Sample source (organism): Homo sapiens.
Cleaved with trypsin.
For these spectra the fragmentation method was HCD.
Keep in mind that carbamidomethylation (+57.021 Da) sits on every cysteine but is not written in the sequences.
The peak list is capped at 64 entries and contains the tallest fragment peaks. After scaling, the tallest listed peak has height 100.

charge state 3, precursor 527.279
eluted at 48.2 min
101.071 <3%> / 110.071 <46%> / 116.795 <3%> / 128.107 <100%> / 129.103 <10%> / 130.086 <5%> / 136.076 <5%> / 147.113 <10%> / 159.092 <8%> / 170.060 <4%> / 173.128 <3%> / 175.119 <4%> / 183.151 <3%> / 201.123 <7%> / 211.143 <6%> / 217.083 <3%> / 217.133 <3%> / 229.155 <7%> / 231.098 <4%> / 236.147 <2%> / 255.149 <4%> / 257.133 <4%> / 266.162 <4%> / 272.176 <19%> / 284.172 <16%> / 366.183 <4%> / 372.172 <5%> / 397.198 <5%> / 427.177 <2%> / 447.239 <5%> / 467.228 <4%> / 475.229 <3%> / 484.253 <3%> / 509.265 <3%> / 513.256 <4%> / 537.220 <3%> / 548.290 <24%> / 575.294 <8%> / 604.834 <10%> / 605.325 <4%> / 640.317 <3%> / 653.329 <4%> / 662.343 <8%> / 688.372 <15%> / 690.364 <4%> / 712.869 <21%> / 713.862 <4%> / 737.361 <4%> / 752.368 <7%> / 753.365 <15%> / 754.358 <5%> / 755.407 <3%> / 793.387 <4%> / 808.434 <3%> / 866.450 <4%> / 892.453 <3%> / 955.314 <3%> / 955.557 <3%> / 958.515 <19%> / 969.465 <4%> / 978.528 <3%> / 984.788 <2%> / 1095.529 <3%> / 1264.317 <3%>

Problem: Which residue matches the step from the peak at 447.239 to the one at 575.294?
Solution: The two peaks differ by 128.055; this matches glutamine (Q), residue mass 128.059.

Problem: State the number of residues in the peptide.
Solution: Length: 13 residues.

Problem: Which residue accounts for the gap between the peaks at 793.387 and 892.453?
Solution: They sit 99.066 apart, and that matches valine (V) (residue mass 99.068).

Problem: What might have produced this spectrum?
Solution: (+42.01)-LTDIHGNVLQYHK
Probability correct: 99%
Not ruled out: none in contention

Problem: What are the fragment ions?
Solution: Q immonium at 101.071, H immonium at 110.071, a1 at 128.107, y1-H2O at 129.103, y1-NH3 at 130.086, Y immonium at 136.076, y1 at 147.113, int. TD at 217.083, a2 at 229.155, y2-H2O at 266.162, y2 at 284.172, b3 at 372.172, b7^2 at 397.198, y3 at 447.239, int. TDIH at 467.228, y9^2 at 548.290, y4 at 575.294, y10^2 at 604.834, b11-NH3^2 at 640.317, y11^2 at 662.343, y5 at 688.372, y12^2 at 712.869, b7 at 793.387, b8 at 892.453, y8 at 958.515

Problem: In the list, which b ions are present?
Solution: b3, b7 and b8.

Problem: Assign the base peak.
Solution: The identity of the m/z 128.107 peak is a1: the first residue (L), charge 1+, minus CO.

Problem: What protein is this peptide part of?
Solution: 3'(2'),5'-bisphosphate nucleotidase 1 (BPNT1, O95861), residues 262 to 274.